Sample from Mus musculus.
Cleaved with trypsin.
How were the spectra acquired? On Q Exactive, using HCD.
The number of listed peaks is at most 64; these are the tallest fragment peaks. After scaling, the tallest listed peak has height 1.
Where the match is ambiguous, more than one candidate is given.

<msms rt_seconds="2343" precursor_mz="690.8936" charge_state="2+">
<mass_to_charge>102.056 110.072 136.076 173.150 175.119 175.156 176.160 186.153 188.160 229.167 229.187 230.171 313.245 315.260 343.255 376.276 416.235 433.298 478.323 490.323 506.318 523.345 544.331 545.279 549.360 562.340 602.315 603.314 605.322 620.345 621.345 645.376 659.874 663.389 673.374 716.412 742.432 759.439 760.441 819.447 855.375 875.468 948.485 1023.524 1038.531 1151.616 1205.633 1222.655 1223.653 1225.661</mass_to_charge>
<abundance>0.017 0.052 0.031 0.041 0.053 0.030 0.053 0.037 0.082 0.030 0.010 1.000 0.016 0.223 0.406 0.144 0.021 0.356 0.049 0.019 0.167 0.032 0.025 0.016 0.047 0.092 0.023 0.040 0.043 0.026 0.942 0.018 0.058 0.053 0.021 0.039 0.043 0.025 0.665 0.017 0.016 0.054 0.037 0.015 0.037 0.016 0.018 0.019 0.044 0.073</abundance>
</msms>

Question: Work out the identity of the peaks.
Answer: y1 +K[TMT6plex] at 376.28, y2 +G at 433.30, y3 +E at 562.34, y4 +T at 663.39, y5 +P at 760.44, y6 +D at 875.47, y7 +Y at 1038.53, b1 +[TMT6plex]-L at 343.26, b2 +Y at 506.32, b3 +D at 621.35, b5 +PT at 819.45, b6 +E at 948.49, y3-H2O at 544.33, y4-H2O at 645.38, y5-H2O at 742.43, a1 at 315.26, a2 at 478.32, immonium E at 102.06, immonium Y at 136.08, tag ion at 230.17

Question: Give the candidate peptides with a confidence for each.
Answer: [TMT6plex]-LYDPTEGK[TMT6plex], confident